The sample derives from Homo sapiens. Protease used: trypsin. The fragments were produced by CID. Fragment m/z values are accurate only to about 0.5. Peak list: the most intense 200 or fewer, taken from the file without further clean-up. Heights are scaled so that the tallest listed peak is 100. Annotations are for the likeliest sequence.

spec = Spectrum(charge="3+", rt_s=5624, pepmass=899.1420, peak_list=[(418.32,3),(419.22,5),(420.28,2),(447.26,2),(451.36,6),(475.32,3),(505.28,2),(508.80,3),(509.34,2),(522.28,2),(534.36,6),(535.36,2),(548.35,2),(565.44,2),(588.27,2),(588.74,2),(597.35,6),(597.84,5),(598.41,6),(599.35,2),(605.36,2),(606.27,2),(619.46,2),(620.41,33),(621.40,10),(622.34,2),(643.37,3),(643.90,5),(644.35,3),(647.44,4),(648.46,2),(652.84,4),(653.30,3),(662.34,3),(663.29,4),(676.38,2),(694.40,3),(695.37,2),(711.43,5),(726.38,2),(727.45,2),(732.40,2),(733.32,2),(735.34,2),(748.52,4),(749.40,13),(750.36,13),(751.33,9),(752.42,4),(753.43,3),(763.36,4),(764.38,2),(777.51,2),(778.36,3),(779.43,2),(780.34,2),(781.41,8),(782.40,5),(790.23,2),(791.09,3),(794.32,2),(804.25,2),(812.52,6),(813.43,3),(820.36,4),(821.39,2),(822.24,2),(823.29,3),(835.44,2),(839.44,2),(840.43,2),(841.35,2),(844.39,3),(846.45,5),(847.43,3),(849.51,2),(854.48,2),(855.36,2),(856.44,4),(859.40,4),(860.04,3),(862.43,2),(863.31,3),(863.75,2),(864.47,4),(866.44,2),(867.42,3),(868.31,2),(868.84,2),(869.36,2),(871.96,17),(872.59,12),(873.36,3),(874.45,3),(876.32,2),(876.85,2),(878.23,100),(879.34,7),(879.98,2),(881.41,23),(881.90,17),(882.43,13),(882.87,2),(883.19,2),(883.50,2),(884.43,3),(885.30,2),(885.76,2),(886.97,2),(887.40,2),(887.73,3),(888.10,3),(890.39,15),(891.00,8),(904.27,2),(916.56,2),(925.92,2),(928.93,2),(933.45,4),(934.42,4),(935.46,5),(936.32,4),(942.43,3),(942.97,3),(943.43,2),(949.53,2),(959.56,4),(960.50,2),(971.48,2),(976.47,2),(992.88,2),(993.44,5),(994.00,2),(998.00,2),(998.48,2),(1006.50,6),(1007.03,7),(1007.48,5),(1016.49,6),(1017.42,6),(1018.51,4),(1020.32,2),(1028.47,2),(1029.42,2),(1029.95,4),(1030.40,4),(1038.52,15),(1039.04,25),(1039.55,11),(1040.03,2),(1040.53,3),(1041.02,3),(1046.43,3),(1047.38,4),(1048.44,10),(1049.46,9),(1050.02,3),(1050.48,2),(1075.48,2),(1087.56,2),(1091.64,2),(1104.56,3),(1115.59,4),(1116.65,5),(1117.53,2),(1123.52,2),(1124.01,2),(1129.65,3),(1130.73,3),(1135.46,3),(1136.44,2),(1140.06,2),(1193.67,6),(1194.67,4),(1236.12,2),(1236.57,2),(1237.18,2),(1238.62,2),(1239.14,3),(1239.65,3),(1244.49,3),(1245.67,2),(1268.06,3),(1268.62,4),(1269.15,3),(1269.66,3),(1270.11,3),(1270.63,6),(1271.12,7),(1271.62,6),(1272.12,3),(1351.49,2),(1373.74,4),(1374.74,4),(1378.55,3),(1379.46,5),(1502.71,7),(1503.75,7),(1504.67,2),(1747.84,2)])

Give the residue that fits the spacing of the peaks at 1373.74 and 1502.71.
With a residue mass of 129.04, glutamate (E) matches the gap of 128.97.

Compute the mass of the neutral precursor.
From (m/z − 1.00728) × 3 we get 2694.404 Da.

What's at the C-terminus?
Lysine, symbol K.

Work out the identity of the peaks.
- y1 +K(tmtpro), 451.36
- y2 +M(ox), 598.41
- y3 +I, 711.43
- y4 +T, 812.52
- y5 +H, 949.53
- y7 +PF, 1193.67
- y15^2, 1038.52
- b1 +(tmtpro)-L, 418.32
- b3 +SD, 620.41
- b5 +PE, 846.45
- b6 +L, 959.56
- b7 +G, 1016.49
- b8 +V, 1115.59
- b10 +EE, 1373.74
- b11 +E, 1502.71
- y2 M+1, 599.35
- b3 M+1, 621.40
- y4 M+1, 813.43
- b5 M+1, 847.43
- b6 M+1, 960.50
- y7 M+1, 1194.67
- b10 M+1, 1374.74
- b11 M+1, 1503.75

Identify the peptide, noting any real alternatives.
(tmtpro)-LSDPELGVEEEPFHTIM(ox)K(tmtpro)
ID confidence: 99%
Other possibilities: n/a

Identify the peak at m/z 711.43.
You are looking at y3 at m/z 711.43, which corresponds to the last 3 residues (IMK), charge 1+.

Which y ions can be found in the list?
y1, y2, y3, y4, y5, y7 and y15.